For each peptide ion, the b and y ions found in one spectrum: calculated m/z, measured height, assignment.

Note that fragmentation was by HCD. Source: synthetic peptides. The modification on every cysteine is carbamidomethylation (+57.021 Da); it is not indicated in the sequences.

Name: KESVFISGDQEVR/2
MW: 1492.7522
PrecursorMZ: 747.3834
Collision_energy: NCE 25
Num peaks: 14
175.119 88 y1
258.145 141 b2
444.245 143 b4
531.289 443 y4
591.314 350 b5
703.337 366 y6
704.398 456 b6
790.369 923 y7
903.453 671 y8
963.478 174 b9
1050.521 999 y9
1149.590 161 y10
1236.622 674 y11
1365.664 183 y12

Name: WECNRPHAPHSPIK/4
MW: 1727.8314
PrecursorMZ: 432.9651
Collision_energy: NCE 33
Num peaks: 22
147.113 999 y1
179.128 80 y3(2+)
222.644 58 y4(2+)
260.197 177 y2
291.174 70 y5(2+)
316.129 41 b2
339.700 371 y6(2+)
357.250 500 y3
375.219 46 y7(2+)
444.282 521 y4
471.910 170 y12(3+)
490.711 43 b7(2+)
492.275 44 y9(2+)
514.925 261 y13(3+)
528.249 67 b13(3+)
581.341 155 y5
627.347 82 y11(2+)
643.286 65 b10(2+)
678.393 495 y6
707.362 138 y12(2+)
749.430 85 y7
1051.453 47 b8

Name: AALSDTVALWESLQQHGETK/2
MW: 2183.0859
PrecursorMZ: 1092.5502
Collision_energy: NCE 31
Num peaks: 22
147.113 65 y1
248.160 157 y2
256.166 87 b3
343.198 171 b4
434.225 219 y4
458.225 183 b5
559.272 296 b6
571.283 534 y5
658.341 253 b7
699.342 228 y6
729.378 414 b8
827.401 254 y7
842.462 90 b9
940.485 174 y8
968.974 678 b18(2+)
1021.513 84 y18(2+)
1027.517 597 y9
1028.541 382 b10
1156.559 666 y10
1342.639 999 y11
1455.723 582 y12
1526.760 586 y13

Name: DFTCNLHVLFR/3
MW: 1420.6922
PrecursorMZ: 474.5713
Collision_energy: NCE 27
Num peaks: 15
175.119 40 y1
263.103 108 b2
322.187 43 y2
336.203 45 y5(2+)
364.150 13 b3
392.745 15 y6(2+)
435.271 116 y3
449.767 53 y7(2+)
529.782 286 y8(2+)
534.340 154 y4
580.306 999 y9(2+)
653.840 86 y10(2+)
671.399 144 y5
784.483 42 y6
898.526 95 y7

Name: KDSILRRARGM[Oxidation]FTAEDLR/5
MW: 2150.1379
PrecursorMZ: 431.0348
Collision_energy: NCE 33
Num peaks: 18
144.605 5 y2(2+)
166.084 12 b3(2+)
175.119 468 y1
202.119 15 y3(2+)
244.129 13 b2
288.203 999 y2
357.219 15 b6(2+)
403.230 300 y3
434.247 25 b11(3+)
435.269 23 b7(2+)
483.270 26 b12(3+)
516.952 60 b13(3+)
532.273 141 y4
532.279 141 y13(3+)
540.631 46 b14(3+)
583.646 15 b15(3+)
603.310 79 y5
724.401 9 b12(2+)

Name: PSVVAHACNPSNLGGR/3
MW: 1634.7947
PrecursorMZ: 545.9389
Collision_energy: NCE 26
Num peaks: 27
185.092 226 b2
284.160 84 b3
289.162 136 y3
296.166 152 b6(2+)
331.685 37 b7(2+)
350.690 279 y7(2+)
383.229 24 b4
402.246 96 y4
411.700 119 b8(2+)
468.721 256 b9(2+)
487.727 19 y9(2+)
516.289 256 y5
560.764 26 b11(2+)
591.325 76 b6
591.775 168 y11(2+)
603.321 149 y6
617.785 27 b12(2+)
627.294 170 y12(2+)
676.828 384 y13(2+)
700.374 597 y7
726.362 726 y14(2+)
769.878 999 y15(2+)
814.417 179 y8
822.393 62 b8
936.436 152 b9
974.447 135 y9
1045.484 106 y10

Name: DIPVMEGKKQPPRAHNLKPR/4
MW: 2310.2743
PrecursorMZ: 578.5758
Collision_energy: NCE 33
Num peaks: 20
175.119 201 y1
229.118 343 b2
272.172 37 y2
326.171 17 b3
395.904 30 y10(3+)
542.994 115 y14(3+)
562.303 40 b15(3+)
586.008 95 y15(3+)
593.352 371 y10(2+)
600.318 118 b16(3+)
629.688 780 y16(3+)
657.381 193 y11(2+)
660.853 143 b12(2+)
662.711 396 y17(3+)
695.062 999 y18(3+)
721.429 164 y12(2+)
813.987 183 y14(2+)
878.508 146 y15(2+)
944.028 139 y16(2+)
993.563 26 y17(2+)